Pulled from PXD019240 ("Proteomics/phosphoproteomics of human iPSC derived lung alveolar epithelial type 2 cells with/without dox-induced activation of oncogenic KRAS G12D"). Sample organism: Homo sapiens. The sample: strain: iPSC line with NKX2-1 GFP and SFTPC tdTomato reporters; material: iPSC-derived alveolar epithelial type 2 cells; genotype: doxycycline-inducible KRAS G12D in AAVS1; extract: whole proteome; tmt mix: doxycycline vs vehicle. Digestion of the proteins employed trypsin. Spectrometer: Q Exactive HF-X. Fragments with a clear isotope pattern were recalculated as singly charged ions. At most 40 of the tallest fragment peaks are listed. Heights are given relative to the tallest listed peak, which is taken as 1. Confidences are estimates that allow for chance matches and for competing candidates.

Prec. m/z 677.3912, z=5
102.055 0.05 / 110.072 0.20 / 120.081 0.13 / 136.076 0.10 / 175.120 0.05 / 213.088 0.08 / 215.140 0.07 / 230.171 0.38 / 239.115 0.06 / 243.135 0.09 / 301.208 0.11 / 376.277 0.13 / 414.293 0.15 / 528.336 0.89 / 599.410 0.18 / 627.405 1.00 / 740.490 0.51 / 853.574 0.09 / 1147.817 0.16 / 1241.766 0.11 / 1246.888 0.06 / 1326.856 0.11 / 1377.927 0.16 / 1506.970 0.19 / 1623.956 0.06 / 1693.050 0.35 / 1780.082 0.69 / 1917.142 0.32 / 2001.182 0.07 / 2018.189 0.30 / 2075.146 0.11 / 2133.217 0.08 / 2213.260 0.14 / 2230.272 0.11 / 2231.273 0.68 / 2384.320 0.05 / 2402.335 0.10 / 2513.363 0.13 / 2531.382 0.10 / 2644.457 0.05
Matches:
* (+229.16)-AINVLLEGNPDTHSWEMVGK(+229.16)K(+229.16)K(+229.16) (firm, 99%)
Mods: a TMT 6/10/11-plex tag on the N-terminus, a TMT 6/10/11-plex tag on K20, a TMT 6/10/11-plex tag on K21 and a TMT 6/10/11-plex tag on K22
Elemental formula: C141[13C]16H256N34[15N]4O41S
Error: -1.7 ppm
From protein: Ubiquitin-associated protein 2-like (UBAP2L, Q14157)
Neutral mass: 3381.920 Da
Annotation: 376.277 [y1 +K(+229.16)], 1147.817 [y4 +GK(+229.16)K(+229.16)], 1246.888 [y5 +V], 1377.927 [y6 +M], 1506.970 [y7 +E], 1693.050 [y8 +W], 1780.082 [y9 +S], 1917.142 [y10 +H], 2018.189 [y11 +T], 2133.217 [y12 +D], 2230.272 [y13 +P], 301.208 [b1 +(+229.16)-A], 414.293 [b2 +I], 528.336 [b3 +N], 627.405 [b4 +V], 740.490 [b5 +L], 853.574 [b6 +L], 2213.260 [y13-NH3], 2384.320 [y15-NH3], 2513.363 [y16-NH3], 599.410 [a4], 213.088 [PD internal], 215.140 [LE-CO internal], 239.115 [TH internal], 243.135 [LE internal], 102.055 [imm(E)], 110.072 [imm(H)], 230.171 [intact tag]